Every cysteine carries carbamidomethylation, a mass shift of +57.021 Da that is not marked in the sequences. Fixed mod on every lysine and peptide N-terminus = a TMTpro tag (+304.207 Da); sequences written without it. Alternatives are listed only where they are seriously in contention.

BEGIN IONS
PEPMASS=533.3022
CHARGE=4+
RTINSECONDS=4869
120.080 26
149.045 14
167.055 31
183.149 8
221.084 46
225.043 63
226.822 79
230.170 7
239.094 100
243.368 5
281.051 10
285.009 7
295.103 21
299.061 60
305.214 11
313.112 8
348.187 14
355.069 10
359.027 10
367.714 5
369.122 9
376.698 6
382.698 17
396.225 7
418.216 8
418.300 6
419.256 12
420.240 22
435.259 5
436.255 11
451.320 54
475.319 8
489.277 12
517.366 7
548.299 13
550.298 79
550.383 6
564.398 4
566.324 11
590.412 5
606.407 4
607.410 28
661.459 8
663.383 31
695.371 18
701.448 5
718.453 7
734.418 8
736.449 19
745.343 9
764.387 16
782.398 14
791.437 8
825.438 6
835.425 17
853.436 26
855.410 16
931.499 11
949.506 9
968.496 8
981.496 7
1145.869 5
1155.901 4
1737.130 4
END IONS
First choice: MNIAGASFANIEGVK
Estimated confidence: confident, 99%
Molecular formula: C82[13C]14H158N20[15N]4O27S | Matched intensity: 27% | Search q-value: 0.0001 | Neutral mass: 2129.180 Da | Residues whose order the peaks leave open: A6-S7, F8-I11
What each peak is: 550.298 b2, 451.320 y1, 663.383 b3, 607.410 y3, 120.080 Imm-F, 736.449 y4, 305.214 cleaved tag, 931.499 b7-H2O, 436.255 b1, 949.506 b7, 734.418 b4, 791.437 b5, 550.383 y2

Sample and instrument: The protein sample was treated with trypsin for digestion. The measurements were made on Orbitrap Fusion Lumos.